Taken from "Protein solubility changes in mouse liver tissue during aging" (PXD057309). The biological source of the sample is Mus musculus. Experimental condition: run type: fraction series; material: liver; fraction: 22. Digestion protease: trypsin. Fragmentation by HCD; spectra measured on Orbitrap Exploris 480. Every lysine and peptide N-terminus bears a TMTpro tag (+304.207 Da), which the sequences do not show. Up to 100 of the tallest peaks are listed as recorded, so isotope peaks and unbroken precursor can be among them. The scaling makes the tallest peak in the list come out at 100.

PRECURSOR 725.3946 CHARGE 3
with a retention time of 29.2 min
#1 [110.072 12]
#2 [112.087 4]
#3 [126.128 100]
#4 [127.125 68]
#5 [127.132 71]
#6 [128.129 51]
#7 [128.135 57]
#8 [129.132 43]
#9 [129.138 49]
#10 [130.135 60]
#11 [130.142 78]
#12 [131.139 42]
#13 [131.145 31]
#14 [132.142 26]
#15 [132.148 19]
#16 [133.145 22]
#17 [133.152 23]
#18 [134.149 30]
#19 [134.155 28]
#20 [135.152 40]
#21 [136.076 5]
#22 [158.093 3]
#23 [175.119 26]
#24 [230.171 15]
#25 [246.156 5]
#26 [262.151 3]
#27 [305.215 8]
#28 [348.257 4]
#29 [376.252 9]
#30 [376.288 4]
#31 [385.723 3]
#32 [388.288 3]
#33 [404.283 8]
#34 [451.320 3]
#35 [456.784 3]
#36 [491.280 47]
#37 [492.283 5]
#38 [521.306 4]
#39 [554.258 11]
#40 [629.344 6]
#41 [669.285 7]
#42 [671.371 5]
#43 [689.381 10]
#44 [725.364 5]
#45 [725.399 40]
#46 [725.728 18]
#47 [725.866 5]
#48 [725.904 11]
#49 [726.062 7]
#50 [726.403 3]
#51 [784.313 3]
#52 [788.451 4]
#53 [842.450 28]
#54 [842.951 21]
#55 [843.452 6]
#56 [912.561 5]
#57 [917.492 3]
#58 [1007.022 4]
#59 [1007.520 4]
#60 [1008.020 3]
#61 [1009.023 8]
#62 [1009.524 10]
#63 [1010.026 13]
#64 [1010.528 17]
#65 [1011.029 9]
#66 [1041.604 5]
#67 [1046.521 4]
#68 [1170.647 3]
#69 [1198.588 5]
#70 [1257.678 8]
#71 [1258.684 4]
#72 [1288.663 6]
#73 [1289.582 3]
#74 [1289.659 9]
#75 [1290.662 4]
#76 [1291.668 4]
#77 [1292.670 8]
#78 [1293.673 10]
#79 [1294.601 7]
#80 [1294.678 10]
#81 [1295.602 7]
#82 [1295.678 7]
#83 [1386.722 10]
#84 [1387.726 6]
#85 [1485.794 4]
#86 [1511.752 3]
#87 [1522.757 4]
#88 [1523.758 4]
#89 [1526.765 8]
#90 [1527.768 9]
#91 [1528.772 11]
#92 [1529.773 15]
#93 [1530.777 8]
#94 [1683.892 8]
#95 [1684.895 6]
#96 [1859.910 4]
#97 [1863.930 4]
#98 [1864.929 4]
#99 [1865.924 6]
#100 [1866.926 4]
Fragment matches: 112.087 = imm(R-NH3), 126.128 = reporter ion, 127.125 = reporter ion, 127.132 = reporter ion, 128.129 = reporter ion, 128.135 = reporter ion, 129.132 = reporter ion, 129.138 = reporter ion, 130.135 = reporter ion, 130.142 = reporter ion, 131.139 = reporter ion, 131.145 = reporter ion, 132.142 = reporter ion, 132.148 = reporter ion, 133.145 = reporter ion, 133.152 = reporter ion, 134.149 = reporter ion, 134.155 = reporter ion, 135.152 = reporter ion, 158.093 = y1-NH3, 175.119 = y1, 262.151 = y2, 305.215 = whole tag, 348.257 = a1, 376.252 = b1, 456.784 = y5++, 491.280 = b2, 492.283 = b2 13C, 521.306 = y6++, 629.344 = y8++, 671.371 = b4-H2O, 689.381 = b4, 788.451 = b5, 842.450 = y12++, 842.951 = y12++ 13C, 843.452 = y12++ 13C2, 912.561 = y5, 917.492 = b6, 1041.604 = y6, 1170.647 = y7, 1257.678 = y8, 1258.684 = y8 13C, 1386.722 = y9, 1387.726 = y9 13C, 1485.794 = y10, 1683.892 = y12, 1684.895 = y12 13C
What it could be:
#1 ADPTVESEEAFKSR (very high, 99%)
PTMs: only the fixed ones; Elemental formula: C82[13C]14H154N20[15N]4O32; Calculated mass: 2173.1512 Da; Mass error: +4.9 ppm; Backbone bonds with an ion: 10 of 13; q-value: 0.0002; From protein: Mortality factor 4-like protein 2 (Morf4l2, Q9R0Q4); Protein positions: 105-118; Organism: Mus musculus; Neutral mass: 2173.162 Da